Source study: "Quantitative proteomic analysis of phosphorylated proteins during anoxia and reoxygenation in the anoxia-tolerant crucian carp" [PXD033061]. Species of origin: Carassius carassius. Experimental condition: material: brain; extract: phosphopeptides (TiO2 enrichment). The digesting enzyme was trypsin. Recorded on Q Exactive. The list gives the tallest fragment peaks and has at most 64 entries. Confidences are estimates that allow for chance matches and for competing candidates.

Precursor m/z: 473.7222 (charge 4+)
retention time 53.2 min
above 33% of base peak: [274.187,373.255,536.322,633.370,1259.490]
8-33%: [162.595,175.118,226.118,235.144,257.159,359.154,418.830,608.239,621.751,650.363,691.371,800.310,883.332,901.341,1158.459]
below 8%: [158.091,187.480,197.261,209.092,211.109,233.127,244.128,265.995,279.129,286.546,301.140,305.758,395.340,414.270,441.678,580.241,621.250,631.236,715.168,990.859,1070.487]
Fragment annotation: 175.12 -> y1; 274.19 -> y2; 373.26 -> y3; 536.32 -> y4; 633.37 -> y5; 244.13 -> b2; 359.15 -> b3; 441.68 -> b7++; 1158.46 -> b9; 1259.49 -> b10; 158.09 -> y1-NH3; 257.16 -> y2-NH3; 226.12 -> b2-H2O; 621.25 -> b10-H2O++; 621.75 -> b10-NH3++
Proposed peptide: DKDPEC[+57.0215]HFETPYVVR (near certain, 99%)
Molecular formula: C83H122N22O27S
Calculated mass: 1890.8570 Da
Cleavages seen: 9 of 14
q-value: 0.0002
Precursor neutral mass: 1890.860 Da
Stretches of unproven order: D1-K2, P4-H7, F8-E9